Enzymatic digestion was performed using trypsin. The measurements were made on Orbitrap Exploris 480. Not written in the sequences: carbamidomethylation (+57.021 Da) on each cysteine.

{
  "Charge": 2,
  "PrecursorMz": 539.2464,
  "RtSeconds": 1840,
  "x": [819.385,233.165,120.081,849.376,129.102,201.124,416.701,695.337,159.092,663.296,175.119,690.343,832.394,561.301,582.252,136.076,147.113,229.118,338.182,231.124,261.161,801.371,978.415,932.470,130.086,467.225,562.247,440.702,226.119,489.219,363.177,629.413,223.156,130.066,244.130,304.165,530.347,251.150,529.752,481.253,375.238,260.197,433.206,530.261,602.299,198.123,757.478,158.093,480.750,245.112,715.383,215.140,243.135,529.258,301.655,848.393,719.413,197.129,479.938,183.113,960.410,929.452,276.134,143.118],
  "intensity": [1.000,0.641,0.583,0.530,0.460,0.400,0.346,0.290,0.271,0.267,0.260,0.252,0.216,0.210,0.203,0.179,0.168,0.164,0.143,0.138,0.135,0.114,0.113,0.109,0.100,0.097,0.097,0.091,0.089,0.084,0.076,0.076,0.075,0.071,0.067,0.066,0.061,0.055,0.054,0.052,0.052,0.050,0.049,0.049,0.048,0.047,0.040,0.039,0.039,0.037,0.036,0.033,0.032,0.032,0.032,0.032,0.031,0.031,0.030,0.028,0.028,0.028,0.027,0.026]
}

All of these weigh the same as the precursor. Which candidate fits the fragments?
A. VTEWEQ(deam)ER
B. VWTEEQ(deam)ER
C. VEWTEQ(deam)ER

Answer C: VEWTEQ(deam)ER. The counts of b and y ions that match are 6 for A, 5 for B and 8 for C.

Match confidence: confident, 99%
Fragment assignments: y1-NH3 158.09 | W immonium 159.09 | y1 175.12 | a2 201.12 | b2 229.12 | y2 304.17 | y3 433.21 | y4 562.25 | y5 663.30 | y6 849.38 | y7-H2O 960.41 | y7 978.42